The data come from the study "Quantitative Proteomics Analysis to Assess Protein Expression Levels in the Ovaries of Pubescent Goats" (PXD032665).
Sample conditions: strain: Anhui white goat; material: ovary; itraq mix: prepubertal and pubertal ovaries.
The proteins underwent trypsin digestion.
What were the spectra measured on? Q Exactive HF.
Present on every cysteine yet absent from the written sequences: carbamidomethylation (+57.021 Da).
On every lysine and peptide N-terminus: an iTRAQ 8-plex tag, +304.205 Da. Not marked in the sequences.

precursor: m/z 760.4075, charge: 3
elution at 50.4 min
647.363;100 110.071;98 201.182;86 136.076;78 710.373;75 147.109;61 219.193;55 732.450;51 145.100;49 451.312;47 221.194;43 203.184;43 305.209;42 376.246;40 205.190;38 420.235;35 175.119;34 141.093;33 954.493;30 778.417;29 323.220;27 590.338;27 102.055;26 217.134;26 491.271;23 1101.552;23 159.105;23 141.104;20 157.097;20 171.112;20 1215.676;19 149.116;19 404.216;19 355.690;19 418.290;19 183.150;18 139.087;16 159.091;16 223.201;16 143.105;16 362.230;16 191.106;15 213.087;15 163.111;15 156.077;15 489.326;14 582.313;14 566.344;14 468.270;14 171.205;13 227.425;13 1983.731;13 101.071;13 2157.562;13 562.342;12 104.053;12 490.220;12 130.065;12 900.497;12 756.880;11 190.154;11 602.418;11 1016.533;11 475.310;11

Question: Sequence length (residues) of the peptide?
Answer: Peptide length = 14 residues.

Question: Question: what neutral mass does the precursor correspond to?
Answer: The m/z less the proton mass (1.00728), all multiplied by 3, is 2278.201 Da.

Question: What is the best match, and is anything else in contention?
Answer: YNQPFFVTSLPDDK, confident

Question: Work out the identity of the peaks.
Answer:
y1 451.312
y2 566.344
y4 778.417
b1 468.270
b2 582.313
b3 710.373
b5 954.493
b6 1101.552
imm. Q 101.071
imm. Y 136.076
tag ion 305.209

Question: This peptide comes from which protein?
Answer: Tripeptidyl-peptidase 2 (TPP2, A0A452ECQ2), residues 945 to 958; it is shared, with other genes numbering 6.